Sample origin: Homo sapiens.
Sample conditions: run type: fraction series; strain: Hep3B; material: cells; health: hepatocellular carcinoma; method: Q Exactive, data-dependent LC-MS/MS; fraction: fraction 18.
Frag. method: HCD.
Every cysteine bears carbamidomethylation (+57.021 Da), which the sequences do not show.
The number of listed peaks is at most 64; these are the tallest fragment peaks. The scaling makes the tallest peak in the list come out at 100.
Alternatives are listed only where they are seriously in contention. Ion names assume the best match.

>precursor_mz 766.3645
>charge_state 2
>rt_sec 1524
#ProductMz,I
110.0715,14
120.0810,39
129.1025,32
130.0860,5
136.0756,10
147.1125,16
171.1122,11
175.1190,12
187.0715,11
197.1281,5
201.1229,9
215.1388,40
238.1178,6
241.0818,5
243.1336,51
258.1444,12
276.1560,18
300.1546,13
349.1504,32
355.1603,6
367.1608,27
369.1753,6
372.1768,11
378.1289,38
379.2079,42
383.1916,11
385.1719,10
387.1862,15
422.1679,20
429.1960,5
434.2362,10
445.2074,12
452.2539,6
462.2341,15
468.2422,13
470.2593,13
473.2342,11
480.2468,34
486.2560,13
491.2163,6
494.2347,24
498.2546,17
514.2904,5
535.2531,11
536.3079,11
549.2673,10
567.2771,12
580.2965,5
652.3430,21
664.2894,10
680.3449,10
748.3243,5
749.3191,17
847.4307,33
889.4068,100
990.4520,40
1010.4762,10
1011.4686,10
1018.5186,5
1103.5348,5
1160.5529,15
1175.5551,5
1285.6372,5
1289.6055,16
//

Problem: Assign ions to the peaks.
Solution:
129.1025	y1-18
130.0860	y1-17
147.1125	y1
215.1388	a2
243.1336	b2
300.1546	internal EGL
355.1603	internal PQE
372.1768	b3
422.1679	y3
429.1960	b4
445.2074	y7^2
468.2422	internal PQEI
535.2531	y4
664.2894	y5
889.4068	y7
990.4520	y8
1103.5348	y9
1160.5529	y10
1289.6055	y11

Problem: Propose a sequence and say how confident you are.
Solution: LEEGLTPQEICDK 0.90